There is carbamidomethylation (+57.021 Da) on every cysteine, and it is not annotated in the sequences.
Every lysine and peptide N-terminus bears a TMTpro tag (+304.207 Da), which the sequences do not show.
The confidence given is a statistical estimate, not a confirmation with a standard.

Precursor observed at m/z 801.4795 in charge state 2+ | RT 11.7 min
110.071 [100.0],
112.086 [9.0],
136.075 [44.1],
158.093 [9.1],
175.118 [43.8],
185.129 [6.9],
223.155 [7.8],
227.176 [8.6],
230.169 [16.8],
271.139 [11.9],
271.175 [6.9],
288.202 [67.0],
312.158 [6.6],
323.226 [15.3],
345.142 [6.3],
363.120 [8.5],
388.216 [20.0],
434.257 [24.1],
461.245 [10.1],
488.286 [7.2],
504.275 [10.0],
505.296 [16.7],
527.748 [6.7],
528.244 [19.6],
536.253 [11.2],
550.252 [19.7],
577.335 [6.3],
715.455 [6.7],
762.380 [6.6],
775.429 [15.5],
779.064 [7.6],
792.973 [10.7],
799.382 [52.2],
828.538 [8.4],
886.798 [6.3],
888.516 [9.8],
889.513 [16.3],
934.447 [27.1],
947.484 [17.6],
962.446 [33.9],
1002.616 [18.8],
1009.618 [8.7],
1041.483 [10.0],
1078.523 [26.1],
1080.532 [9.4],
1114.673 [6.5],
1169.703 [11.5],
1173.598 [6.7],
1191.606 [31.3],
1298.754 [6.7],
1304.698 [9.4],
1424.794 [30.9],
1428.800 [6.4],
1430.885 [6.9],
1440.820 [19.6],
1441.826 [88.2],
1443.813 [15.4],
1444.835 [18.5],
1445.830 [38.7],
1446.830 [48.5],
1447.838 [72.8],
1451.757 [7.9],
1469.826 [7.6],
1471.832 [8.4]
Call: EAAQALLLAELR - high, 99%
Modified residues: only the fixed ones
Chemical formula: C65[13C]7H125N17[15N]2O21
Precursor error: -1.8 ppm
Intensity explained: 19%
Cleavages seen: 7 of 11
Source protein: WD repeat-containing protein 7 (WDR7, Q9Y4E6)
Location: 1025-1036
Species: Homo sapiens
Residues whose order the peaks leave open: A3-A5, A9-E10
Fragment ions:
112.086  immonium R-NH3
158.093  y(1)-NH3
175.118  y(1)
271.175  y(2)-NH3
288.202  y(2)
434.257  b(1)
488.286  y(4)
505.296  b(2)
775.429  b(5)
792.973  precursor-NH3++
888.516  b(6)
1009.618  y(9)-NH3
1114.673  b(8)

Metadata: Species of origin: Homo sapiens. Sample details: run type: fraction series; material: spinal cord tissue; extract: high-pH reversed-phase peptide fraction; fraction: 87. Digestion was done with trypsin. Spectra were recorded on Orbitrap Astral using HCD fragmentation.